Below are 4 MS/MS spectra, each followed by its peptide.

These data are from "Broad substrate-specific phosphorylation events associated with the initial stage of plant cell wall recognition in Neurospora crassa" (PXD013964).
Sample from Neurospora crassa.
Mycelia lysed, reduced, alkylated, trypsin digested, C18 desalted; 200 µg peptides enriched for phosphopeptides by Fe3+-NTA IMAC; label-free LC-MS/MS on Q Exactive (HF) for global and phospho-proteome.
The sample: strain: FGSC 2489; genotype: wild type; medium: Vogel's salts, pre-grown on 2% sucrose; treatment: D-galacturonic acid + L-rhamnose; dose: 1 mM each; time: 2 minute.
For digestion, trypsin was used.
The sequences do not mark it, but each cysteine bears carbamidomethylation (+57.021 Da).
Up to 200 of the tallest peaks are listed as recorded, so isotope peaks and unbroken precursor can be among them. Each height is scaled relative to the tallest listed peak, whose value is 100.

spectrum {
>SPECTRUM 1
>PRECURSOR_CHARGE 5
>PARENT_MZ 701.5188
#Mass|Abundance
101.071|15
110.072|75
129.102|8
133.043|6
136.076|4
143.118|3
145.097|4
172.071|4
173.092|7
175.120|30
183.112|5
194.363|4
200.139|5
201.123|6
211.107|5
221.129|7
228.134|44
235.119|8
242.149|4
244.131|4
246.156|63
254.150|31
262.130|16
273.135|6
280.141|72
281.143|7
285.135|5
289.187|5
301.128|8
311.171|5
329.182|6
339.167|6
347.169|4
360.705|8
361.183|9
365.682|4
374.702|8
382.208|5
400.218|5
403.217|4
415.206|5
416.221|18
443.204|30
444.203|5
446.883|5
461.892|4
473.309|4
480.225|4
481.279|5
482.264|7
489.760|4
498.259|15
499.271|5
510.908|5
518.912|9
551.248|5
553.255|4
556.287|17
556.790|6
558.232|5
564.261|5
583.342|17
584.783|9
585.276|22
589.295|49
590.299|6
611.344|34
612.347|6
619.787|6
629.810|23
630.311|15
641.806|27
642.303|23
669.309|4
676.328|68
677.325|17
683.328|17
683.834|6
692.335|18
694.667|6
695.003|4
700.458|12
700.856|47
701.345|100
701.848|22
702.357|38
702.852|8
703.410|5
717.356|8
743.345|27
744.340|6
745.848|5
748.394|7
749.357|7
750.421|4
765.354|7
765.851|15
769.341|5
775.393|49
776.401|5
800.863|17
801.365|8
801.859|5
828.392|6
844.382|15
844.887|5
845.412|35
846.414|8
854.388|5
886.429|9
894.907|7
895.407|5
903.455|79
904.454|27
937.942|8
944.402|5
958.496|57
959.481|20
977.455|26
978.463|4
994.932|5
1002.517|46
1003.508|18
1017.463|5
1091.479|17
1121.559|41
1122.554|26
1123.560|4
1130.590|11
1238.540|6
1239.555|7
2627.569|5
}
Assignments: [(175.120, "y1 +R"), (347.169, "y3 +GD"), (585.276, "y5 +TH"), (743.345, "y7 +GT"), (977.455, "y9 +PH"), (1091.479, "y10 +N"), (619.787, "y11^2 +F"), (765.354, "y14^2 +GPH"), (800.863, "y15^2 +A"), (844.382, "y16^2 +S"), (894.907, "y17^2 +T"), (498.259, "b4"), (611.344, "b5 +I"), (748.394, "b6 +H"), (374.702, "b6^2"), (584.783, "b10^2"), (641.806, "b11^2 +N"), (692.335, "b12^2 +T"), (461.892, "b12^3"), (749.357, "b13^2 +N"), (518.912, "b14^3 +G"), (669.309, "y6-17"), (480.225, "y9-18^2"), (994.932, "y19-17^2"), (416.221, "b7-18^2"), (489.760, "b8-18^2"), (683.328, "b12-18^2"), (769.341, "b14-17^2"), (443.204, "internal HTFG"), (110.072, "immonium H"), (133.043, "immonium C(cam)"), (444.203, "internal HTFG+i"), (612.347, "b5+i"), (642.303, "b11^2+i"), (683.834, "b12-18^2+i"), (765.851, "y14^2+i"), (801.365, "y15^2+i"), (844.887, "y16^2+i"), (895.407, "y17^2+i"), (978.463, "y9+i")]
Proposed sequence: RGFHIHTFGDNTNGCTSAGPHFNPHGTTHGDR isolated at M+1 [good] or RGFHIHTFGDNTN(+0.98)GCTSAGPHFNPHGTTHGDR [speculative]
Chemical formula: C148H212N52O47S | Bonds covered: 19 of 31 | From protein: Superoxide dismutase [Cu-Zn] (sod-1, P07509) | Stretches of unproven order: R1-H4, T7-D10, G19-H21, P24-H25, G26-T27, T28-H29, G30-D31

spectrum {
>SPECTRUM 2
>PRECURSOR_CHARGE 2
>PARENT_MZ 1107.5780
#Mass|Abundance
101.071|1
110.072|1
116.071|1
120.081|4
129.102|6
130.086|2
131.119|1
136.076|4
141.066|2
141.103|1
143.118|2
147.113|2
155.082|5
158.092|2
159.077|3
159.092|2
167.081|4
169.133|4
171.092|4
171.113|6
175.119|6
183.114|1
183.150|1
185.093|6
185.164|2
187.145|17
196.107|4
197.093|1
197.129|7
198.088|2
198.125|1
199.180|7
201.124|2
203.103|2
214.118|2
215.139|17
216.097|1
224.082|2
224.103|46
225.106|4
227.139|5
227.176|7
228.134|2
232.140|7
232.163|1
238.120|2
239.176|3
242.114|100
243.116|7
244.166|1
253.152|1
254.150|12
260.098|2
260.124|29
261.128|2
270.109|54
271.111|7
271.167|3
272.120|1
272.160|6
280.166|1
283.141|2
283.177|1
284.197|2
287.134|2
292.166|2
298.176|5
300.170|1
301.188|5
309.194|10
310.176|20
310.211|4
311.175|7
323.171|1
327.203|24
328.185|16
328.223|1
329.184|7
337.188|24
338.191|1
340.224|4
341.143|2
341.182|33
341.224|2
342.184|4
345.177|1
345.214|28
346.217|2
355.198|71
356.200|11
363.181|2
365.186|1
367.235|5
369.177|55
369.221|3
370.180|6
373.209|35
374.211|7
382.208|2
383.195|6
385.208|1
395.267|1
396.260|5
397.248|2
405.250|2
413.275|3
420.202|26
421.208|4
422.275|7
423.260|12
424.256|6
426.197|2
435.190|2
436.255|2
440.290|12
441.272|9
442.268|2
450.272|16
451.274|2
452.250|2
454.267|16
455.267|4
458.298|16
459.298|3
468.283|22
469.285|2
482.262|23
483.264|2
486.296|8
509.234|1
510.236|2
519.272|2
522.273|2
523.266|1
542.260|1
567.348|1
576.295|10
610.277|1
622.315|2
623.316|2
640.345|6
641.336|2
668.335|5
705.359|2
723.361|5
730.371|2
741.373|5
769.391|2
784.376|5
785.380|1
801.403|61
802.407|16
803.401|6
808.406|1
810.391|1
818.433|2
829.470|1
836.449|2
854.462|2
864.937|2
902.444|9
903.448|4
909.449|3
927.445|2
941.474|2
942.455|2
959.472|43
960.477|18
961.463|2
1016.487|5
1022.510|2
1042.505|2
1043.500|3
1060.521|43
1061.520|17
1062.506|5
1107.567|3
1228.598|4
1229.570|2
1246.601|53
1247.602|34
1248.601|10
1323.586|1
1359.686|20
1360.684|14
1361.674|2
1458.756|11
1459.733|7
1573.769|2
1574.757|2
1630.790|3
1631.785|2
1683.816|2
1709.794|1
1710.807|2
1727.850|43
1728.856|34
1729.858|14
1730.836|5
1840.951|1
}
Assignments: [(175.119, "y1 +R"), (232.140, "y2 +G"), (363.181, "y3 +M"), (420.202, "y4 +G"), (519.272, "y5 +V"), (576.295, "y6 +G"), (801.403, "y8 +PQ"), (902.444, "y9 +T"), (959.472, "y10 +G"), (1060.521, "y11 +T"), (1246.601, "y12 +W"), (1359.686, "y13 +I"), (1458.756, "y14 +V"), (1573.769, "y15 +D"), (1630.790, "y16 +G"), (1727.850, "y17 +P"), (1840.951, "y18 +L"), (159.077, "b2 +GT"), (260.124, "b3 +T"), (373.209, "b4 +L"), (486.296, "b5 +L"), (854.462, "b9"), (158.092, "y1-17"), (784.376, "y8-17"), (941.474, "y10-18"), (942.455, "y10-17"), (1042.505, "y11-18"), (1043.500, "y11-17"), (1228.598, "y12-18"), (1229.570, "y12-17"), (1710.807, "y17-17"), (141.066, "b2-18"), (242.114, "b3-18"), (355.198, "b4-18"), (468.283, "b5-18"), (836.449, "b9-18"), (345.214, "a4"), (458.298, "a5"), (155.082, "internal PG"), (185.093, "internal TT-18"), (187.145, "internal TL-28"), (197.129, "internal TL-18"), (199.180, "internal LL-28"), (203.103, "internal TT"), (214.118, "internal GVG"), (215.139, "internal TL"), (227.176, "internal LL"), (270.109, "internal PGD"), (283.141, "internal PQG"), (300.170, "internal IW"), (310.211, "internal TLL-18"), (328.185, "internal DVI"), (328.223, "internal TLL"), (369.177, "internal PGDV"), (382.208, "internal PQGV"), (383.195, "internal LPGD"), (385.208, "internal GDVI"), (482.262, "internal PGDVI"), (101.071, "immonium Q"), (159.092, "immonium W"), (243.116, "b3-18+i"), (261.128, "b3+i"), (271.111, "internal PGD+i"), (346.217, "a4+i"), (356.200, "b4-18+i"), (370.180, "internal PGDV+i"), (374.211, "b4+i"), (421.208, "y4+i"), (459.298, "a5+i"), (469.285, "b5-18+i"), (483.264, "internal PGDVI+i"), (785.380, "y8-17+i"), (802.407, "y8+i"), (903.448, "y9+i"), (960.477, "y10+i"), (1061.520, "y11+i"), (1247.602, "y12+i"), (1248.601, "y12+2i"), (1360.684, "y13+i"), (1631.785, "y16+i"), (1728.856, "y17+i"), (1729.858, "y17+2i")]
Proposed sequence: GTTLLPGDVIWTGTPQGVGMGR isolated at M+1 [firm]
Chemical formula: C97H157N27O30S | Bonds covered: 19 of 21 | From protein: Fumarylacetoacetate hydrolase (NCU07506, V5INW5) | Stretches of unproven order: G1-T2, P15-Q16

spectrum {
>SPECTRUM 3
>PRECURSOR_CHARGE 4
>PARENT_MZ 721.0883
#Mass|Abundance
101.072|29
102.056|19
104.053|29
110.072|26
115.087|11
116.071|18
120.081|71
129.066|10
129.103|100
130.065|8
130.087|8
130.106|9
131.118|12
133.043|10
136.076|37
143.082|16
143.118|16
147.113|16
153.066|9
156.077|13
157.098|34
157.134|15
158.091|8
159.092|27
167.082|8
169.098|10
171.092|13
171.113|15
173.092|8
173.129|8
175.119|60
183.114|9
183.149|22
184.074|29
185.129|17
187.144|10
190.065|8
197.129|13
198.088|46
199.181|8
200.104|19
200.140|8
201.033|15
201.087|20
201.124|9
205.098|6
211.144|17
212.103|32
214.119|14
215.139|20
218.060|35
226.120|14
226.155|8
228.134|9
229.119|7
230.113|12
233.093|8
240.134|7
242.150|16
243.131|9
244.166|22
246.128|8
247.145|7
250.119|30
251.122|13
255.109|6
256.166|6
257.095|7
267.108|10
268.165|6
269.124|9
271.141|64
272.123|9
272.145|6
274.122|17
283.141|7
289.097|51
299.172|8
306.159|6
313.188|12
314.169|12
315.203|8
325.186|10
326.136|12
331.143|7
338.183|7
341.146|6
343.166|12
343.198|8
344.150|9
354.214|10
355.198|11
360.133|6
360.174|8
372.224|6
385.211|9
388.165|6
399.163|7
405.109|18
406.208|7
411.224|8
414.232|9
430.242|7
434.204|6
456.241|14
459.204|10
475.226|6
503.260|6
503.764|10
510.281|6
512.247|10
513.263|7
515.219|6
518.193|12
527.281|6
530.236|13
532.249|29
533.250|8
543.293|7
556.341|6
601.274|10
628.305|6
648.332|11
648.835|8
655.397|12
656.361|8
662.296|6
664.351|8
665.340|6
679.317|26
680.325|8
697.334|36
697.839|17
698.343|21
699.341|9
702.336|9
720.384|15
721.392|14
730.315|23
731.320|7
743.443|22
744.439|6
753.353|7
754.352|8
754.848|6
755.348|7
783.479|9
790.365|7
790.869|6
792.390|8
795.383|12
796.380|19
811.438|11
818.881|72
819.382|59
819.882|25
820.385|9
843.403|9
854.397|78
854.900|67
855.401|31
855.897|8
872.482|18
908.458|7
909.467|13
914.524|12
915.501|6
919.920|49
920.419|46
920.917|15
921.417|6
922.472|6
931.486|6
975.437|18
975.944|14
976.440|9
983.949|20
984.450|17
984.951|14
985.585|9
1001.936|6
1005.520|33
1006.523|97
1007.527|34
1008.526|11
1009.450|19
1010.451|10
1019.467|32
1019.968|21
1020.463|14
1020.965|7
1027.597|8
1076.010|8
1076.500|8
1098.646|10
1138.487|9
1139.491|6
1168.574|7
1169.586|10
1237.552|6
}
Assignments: [(175.119, "y1 +R"), (475.226, "y4 +NGE"), (532.249, "y5 +G"), (679.317, "y6 +F"), (792.390, "y7 +L"), (1009.450, "y9 +GC"), (1138.487, "y10 +E"), (1237.552, "y11 +V"), (697.334, "y12^2 +R"), (790.365, "y14^2 +AD"), (818.881, "y15^2 +G"), (854.397, "y16^2 +A"), (919.920, "y17^2 +M"), (983.949, "y18^2 +Q"), (1019.467, "y19^2 +A"), (1076.010, "y20^2 +L"), (218.060, "b2 +GC"), (289.097, "b3 +A"), (388.165, "b4 +V"), (459.204, "b5 +A"), (530.236, "b6 +A"), (601.274, "b7 +A"), (730.315, "b8 +E"), (843.403, "b9 +L"), (158.091, "y1-17"), (515.219, "y5-17"), (662.296, "y6-17"), (975.437, "y18-17^2"), (190.065, "a2"), (200.104, "internal AGA"), (214.119, "internal AAA"), (242.150, "internal AVA"), (272.123, "internal AAE"), (313.188, "internal LAQ"), (314.169, "internal AEL"), (331.143, "internal CAV"), (385.211, "internal AAEL"), (101.072, "immonium Q"), (102.056, "immonium E"), (104.053, "immonium M"), (120.081, "immonium F"), (133.043, "immonium C(cam)"), (533.250, "y5+i"), (680.325, "y6+i"), (697.839, "y12^2+i"), (698.343, "y12^2+2i"), (731.320, "b8+i"), (790.869, "y14^2+i"), (819.382, "y15^2+i"), (819.882, "y15^2+2i"), (820.385, "y15^2+3i"), (854.900, "y16^2+i"), (855.401, "y16^2+2i"), (855.897, "y16^2+3i"), (920.419, "y17^2+i"), (920.917, "y17^2+2i"), (921.417, "y17^2+3i"), (975.944, "y18-17^2+i"), (976.440, "y18-17^2+2i"), (984.450, "y18^2+i"), (984.951, "y18^2+2i"), (1010.451, "y9+i"), (1019.968, "y19^2+i"), (1020.463, "y19^2+2i"), (1020.965, "y19^2+3i"), (1139.491, "y10+i")]
Proposed sequence: GCAVAAAELAQMAGADRVEGCLFGNGER isolated at M+1 [firm]
Chemical formula: C117H190N38O41S3 | Bonds covered: 22 of 27 | From protein: 2-isopropylmalate synthase (leu-4, Q7SFM2) | Stretches of unproven order: G1-C2, A15-D16, G20-C21, N25-E27

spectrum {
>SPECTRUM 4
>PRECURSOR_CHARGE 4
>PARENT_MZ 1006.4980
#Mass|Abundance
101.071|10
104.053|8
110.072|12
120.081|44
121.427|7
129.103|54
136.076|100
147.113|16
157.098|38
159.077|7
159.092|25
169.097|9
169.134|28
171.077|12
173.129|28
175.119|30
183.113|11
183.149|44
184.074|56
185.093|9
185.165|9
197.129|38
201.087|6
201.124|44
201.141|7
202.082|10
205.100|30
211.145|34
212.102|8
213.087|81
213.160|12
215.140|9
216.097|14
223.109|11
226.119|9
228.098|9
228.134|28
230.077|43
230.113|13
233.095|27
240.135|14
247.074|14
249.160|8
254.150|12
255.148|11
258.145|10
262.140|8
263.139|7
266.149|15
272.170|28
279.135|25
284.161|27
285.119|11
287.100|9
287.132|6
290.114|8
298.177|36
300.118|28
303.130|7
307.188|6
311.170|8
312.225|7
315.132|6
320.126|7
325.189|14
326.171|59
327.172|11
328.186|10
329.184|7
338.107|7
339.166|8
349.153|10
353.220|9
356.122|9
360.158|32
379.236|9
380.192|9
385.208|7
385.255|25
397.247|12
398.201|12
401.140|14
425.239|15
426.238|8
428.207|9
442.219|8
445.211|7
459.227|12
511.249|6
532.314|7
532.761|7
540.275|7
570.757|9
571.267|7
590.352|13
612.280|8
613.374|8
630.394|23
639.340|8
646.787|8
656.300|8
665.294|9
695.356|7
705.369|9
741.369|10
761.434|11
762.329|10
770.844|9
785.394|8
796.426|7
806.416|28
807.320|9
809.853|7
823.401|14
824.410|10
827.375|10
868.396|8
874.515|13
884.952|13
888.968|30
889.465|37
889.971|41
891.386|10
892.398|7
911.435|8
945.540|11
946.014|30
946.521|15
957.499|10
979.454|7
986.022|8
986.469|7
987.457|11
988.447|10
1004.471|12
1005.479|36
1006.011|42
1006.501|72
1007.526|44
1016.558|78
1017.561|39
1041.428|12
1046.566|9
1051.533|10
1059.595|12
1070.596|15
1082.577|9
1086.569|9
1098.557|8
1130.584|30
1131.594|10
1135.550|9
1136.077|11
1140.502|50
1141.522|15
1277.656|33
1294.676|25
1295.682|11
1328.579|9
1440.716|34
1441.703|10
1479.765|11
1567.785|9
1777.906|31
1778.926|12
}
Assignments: [(147.113, "y1 +K"), (262.140, "y2 +D"), (590.352, "y5 +SLK"), (705.369, "y6 +D"), (806.416, "y7 +T"), (1016.558, "y9 +PL"), (1130.584, "y10 +N"), (1277.656, "y11 +F"), (639.340, "y11^2"), (1440.716, "y12 +Y"), (884.952, "y16^2"), (230.077, "b2 +ND"), (287.100, "b3 +G"), (401.140, "b4 +N"), (807.320, "b8"), (1041.428, "b10 +SF"), (1140.502, "b11 +V"), (570.757, "b11^2"), (1328.579, "b13 +TS"), (770.844, "b15^2 +PD"), (827.375, "b16^2 +L"), (129.103, "y1-18"), (612.280, "b12-18^2"), (762.329, "b15-17^2"), (868.396, "b17-17^2"), (202.082, "a2"), (216.097, "internal AGS"), (240.135, "internal GSL-18"), (258.145, "internal GSL"), (290.114, "internal AMS"), (300.118, "internal SPD"), (312.225, "internal LVV"), (326.171, "internal PDL"), (328.186, "internal DLV"), (385.208, "internal VTSP"), (425.239, "internal PDLV"), (511.249, "internal SLYF"), (104.053, "immonium M"), (110.072, "immonium H"), (120.081, "immonium F"), (136.076, "immonium Y"), (327.172, "internal PDL+i"), (426.238, "internal PDLV+i"), (1017.561, "y9+i"), (1131.594, "y10+i")]
Proposed sequence: NDGNPATHSFVTSPDLVVAMSIAGSLYFNPLTDSLKDK isolated at M+1 [good]
Chemical formula: C178H277N45O59S | Bonds covered: 19 of 37 | From protein: Aconitate hydratase, mitochondrial (tca-3, Q7S4W0) | Stretches of unproven order: N1-D2, P5-H8, S9-F10, T12-S13, P14-D15, V17-I22, A23-L26, P30-L31, S34-K36